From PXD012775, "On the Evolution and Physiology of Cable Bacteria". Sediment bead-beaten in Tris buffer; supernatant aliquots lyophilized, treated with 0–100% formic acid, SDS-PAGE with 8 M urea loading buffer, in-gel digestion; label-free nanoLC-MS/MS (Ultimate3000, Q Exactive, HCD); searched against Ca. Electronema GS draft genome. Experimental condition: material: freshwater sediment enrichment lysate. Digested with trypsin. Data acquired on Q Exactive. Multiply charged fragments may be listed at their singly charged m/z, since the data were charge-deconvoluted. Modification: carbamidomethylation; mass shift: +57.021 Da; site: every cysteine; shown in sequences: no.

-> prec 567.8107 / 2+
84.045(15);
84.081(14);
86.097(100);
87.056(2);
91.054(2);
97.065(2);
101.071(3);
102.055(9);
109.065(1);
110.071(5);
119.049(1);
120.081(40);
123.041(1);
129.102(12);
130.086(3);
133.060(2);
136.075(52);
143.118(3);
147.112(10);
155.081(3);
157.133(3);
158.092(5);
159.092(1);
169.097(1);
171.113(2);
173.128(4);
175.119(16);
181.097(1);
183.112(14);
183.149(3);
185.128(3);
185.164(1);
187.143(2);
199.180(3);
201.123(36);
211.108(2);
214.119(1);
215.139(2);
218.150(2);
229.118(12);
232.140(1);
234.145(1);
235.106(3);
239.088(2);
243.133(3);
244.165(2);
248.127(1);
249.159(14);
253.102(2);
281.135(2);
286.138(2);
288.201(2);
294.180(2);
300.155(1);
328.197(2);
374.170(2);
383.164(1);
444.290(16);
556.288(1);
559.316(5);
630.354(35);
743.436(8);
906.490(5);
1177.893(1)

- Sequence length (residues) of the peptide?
  10 amino acid residues.

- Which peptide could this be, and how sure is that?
  EVYIADVLGR
Assignment confidence: 99%

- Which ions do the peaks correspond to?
  m/z 84.05: immonium E-H2O
m/z 86.10: immonium L/I
m/z 102.06: a1
m/z 136.08: immonium Y
m/z 143.12: internal-LG-CO
m/z 157.13: internal-IA-CO
m/z 158.09: y1-NH3
m/z 171.11: internal-LG
m/z 175.12: y1
m/z 185.13: internal-IA
m/z 201.12: a2
m/z 211.11: b2-H2O
m/z 229.12: b2
m/z 232.14: y2
m/z 286.14: internal-ADV
m/z 300.16: internal-IAD
m/z 328.20: y3-NH3
m/z 374.17: b3-H2O
m/z 444.29: y4
m/z 559.32: y5
m/z 630.35: y6
m/z 743.44: y7
m/z 906.49: y8

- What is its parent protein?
  TolB protein (CDV28_10554, A0A521G3L0), residues 171 to 180.